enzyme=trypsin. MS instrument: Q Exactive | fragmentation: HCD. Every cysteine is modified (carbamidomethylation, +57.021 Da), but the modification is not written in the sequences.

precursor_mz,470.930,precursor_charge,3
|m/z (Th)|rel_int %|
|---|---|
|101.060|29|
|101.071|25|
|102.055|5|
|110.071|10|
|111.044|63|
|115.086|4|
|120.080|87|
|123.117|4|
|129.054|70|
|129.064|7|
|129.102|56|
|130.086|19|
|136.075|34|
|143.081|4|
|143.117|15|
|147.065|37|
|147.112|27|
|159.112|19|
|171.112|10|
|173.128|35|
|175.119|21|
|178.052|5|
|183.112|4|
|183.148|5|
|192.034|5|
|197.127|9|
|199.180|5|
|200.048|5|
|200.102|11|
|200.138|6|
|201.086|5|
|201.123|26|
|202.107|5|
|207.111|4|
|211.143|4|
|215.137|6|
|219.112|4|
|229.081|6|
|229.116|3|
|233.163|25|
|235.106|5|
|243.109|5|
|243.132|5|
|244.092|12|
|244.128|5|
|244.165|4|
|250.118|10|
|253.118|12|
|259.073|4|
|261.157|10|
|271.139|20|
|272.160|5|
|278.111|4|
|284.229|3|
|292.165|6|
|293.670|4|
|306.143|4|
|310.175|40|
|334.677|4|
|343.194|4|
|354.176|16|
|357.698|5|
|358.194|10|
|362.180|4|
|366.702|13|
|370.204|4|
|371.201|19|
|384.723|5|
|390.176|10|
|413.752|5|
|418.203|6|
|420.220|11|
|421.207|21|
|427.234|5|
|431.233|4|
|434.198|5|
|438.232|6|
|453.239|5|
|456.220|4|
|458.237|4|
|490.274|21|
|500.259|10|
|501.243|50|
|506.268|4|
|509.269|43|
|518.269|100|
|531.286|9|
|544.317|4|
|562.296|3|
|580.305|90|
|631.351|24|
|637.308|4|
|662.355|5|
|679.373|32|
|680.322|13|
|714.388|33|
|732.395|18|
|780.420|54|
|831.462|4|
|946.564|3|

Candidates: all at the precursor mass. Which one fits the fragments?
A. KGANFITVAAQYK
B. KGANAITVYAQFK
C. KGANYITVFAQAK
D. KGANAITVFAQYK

Option A, KGANFITVAAQYK.

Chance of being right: 98%
Assignments: 101.071 = imm(Q), 115.086 = int(AA-CO), 120.080 = imm(F), 129.064 = int(GA), 129.102 = y1-H2O, 130.086 = y1-NH3, 136.075 = imm(Y), 143.081 = int(AA), 143.117 = int(VA-CO), 147.112 = y1, 171.112 = int(VA), 173.128 = int(TV-CO), 183.112 = int(TV-H2O), 197.127 = int(IT-H2O), 200.102 = int(AQ), 201.123 = int(TV), 215.137 = int(IT), 233.163 = int(FI-CO), 243.109 = int(GAN), 261.157 = int(FI), 271.139 = int(AAQ), 272.160 = int(TVA), 292.165 = y2-H2O, 310.175 = y2, 343.194 = int(TVAA), 354.176 = b4-NH3, 357.698 = b7-H2O++, 358.194 = b7-NH3++, 366.702 = b7++, 370.204 = int(VAAQ), 371.201 = b4, 390.176 = int(GANF), 420.220 = y3-H2O, 421.207 = y3-NH3, 434.198 = int(AAQY), 438.232 = y3, 490.274 = a5, 500.259 = b5-H2O, 501.243 = b5-NH3, 509.269 = y4, 518.269 = b5, 580.305 = y5, 631.351 = b6, 679.373 = y6, 714.388 = b7-H2O, 732.395 = b7, 780.420 = y7, 831.462 = b8